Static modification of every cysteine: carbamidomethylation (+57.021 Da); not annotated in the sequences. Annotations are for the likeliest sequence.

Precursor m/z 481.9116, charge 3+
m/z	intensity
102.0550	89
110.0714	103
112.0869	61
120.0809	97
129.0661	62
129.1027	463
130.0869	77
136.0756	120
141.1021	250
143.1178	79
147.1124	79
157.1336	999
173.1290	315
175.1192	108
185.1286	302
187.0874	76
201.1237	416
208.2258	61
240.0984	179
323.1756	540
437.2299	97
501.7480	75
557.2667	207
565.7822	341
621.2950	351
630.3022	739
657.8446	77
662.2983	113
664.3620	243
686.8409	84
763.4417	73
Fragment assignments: 157.13 -> a2, 630.30 -> y10++, 323.18 -> y5++, 621.30 -> y10-H2O++, 565.78 -> y9++, 185.13 -> b2, 557.27 -> y9-NH3++, 175.12 -> y1, 437.23 -> y7++, 102.06 -> imm. E, 686.84 -> y11++, 501.75 -> y8++, 112.09 -> imm. R-NH3
First choice: AIEQELDGEQRR, almost certain, 99%
Modified residues: none | Chemical formula: C58H98N20O23 | Precursor error: +1.1 ppm | Explained intensity: 58% | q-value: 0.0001 | Residues whose order the peaks leave open: L6-D7, G8-R11

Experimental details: Species: Caenorhabditis elegans. Sample details: material: whole animals, neuronal proteins labelled by TurboID; genotype: pkc-1(nj3) loss of function; pan-neuronal TurboID; time: young adult; extract: streptavidin-enriched proteins, total peptides. Proteins were digested with trypsin. The fragmentation method was HCD, and the measurements were made on Q Exactive HF.